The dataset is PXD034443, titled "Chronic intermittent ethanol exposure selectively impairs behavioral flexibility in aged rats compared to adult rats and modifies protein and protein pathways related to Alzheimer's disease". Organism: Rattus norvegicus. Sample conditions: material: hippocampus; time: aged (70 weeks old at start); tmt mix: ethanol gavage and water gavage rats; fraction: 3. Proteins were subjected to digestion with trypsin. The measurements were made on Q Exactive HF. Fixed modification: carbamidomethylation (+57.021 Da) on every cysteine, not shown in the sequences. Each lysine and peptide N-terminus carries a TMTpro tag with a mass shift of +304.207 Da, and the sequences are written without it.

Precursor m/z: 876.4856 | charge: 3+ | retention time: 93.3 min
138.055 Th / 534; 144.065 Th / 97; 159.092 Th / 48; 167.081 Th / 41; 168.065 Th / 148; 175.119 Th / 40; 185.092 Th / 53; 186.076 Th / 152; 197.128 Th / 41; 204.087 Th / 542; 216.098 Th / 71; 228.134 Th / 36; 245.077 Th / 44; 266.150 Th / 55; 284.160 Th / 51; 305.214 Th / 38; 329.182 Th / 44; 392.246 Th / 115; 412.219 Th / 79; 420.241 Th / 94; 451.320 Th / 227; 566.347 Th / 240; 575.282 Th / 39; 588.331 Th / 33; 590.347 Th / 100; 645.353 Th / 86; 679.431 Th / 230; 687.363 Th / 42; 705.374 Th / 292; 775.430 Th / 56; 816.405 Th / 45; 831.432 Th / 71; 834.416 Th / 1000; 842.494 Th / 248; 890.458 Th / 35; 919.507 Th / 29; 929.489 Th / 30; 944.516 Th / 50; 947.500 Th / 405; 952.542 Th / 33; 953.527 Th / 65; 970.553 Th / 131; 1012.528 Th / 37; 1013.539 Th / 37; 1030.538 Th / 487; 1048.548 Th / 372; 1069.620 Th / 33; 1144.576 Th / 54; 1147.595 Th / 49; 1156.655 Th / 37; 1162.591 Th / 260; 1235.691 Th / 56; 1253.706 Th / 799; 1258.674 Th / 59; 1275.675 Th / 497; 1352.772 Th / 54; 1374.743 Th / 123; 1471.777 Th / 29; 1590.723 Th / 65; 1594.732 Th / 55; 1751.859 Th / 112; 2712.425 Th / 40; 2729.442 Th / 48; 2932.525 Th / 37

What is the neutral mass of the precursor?
2626.435 Da, obtained as 3 × (m/z − 1.00728).

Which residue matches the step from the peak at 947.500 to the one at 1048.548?
For a gap of 101.048, the match is threonine (T), with residue mass 101.048.

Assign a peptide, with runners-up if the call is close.
SPTDEITNLVPSVQYLDK
P(correct): 0.99

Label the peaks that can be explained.
167.081 int. PS-H2O; 185.092 int. PS; 197.128 int. VP; 216.098 int. TN; 228.134 int. NL; 245.077 int. DE; 266.150 int. VPS-H2O; 284.160 int. VPS; 305.214 tag ion; 329.182 int. ITN; 392.246 b1; 412.219 int. PSVQ; 451.320 y1; 566.347 y2; 575.282 int. PSVQY; 590.347 b3; 679.431 y3; 687.363 b4-H2O; 705.374 b4; 816.405 b5-H2O; 834.416 b5; 842.494 y4; 919.507 a6; 929.489 b6-H2O; 947.500 b6; 952.542 y5-H2O; 953.527 y5-NH3; 970.553 y5; 1030.538 b7-H2O; 1048.548 b7; 1069.620 y6; 1144.576 b8-H2O; 1156.655 y7; 1162.591 b8; 1235.691 y8-H2O; 1253.706 y8; 1275.675 b9; 1352.772 y9; 1374.743 b10